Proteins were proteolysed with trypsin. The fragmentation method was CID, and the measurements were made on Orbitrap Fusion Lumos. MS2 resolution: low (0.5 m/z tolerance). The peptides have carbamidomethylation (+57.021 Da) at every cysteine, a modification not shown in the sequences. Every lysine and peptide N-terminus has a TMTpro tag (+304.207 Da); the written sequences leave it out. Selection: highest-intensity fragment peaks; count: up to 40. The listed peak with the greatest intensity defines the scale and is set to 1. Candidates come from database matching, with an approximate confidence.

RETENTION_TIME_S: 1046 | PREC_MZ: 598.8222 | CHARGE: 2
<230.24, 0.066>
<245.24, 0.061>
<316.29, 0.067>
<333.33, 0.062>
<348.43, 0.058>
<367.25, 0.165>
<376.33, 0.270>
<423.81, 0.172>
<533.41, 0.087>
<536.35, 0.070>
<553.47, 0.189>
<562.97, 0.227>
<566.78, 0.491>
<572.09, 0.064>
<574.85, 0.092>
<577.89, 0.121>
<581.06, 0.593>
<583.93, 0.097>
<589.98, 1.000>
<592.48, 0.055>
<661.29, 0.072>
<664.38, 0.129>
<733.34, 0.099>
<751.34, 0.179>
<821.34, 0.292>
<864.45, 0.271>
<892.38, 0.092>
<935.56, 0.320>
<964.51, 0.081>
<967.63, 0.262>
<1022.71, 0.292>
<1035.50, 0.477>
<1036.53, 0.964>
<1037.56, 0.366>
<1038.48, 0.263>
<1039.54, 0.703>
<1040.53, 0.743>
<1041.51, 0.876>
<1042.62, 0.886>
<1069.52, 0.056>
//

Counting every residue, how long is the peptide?
Its length is 8 residues.

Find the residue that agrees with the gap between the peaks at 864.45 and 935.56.
With a residue mass of 71.04, alanine (A) matches the gap of 71.11.

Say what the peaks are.
333.33 y3 +ASR
533.41 y5 +SL
661.29 y6 +Q
821.34 y7 +C
376.33 b1 +A
536.35 b2 +C
664.38 b3 +Q
751.34 b4 +S
864.45 b5 +L
935.56 b6 +A
1022.71 b7 +S
245.24 y2-NH3
316.29 y3-NH3
733.34 b4-H2O
348.43 a1
589.98 precursor-H2O^2

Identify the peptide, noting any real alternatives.
ACQSLASR
Est. probability: 0.99

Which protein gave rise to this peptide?
General transcription factor 3C polypeptide 1 (GTF3C1, Q12789), residues 543 to 550.

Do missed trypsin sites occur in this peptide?
Count: 0.

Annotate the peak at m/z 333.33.
The signal at m/z 333.33 is annotated y3: the last 3 residues (ASR), charge 1+.

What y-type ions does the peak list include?
y3, y5, y6 and y7.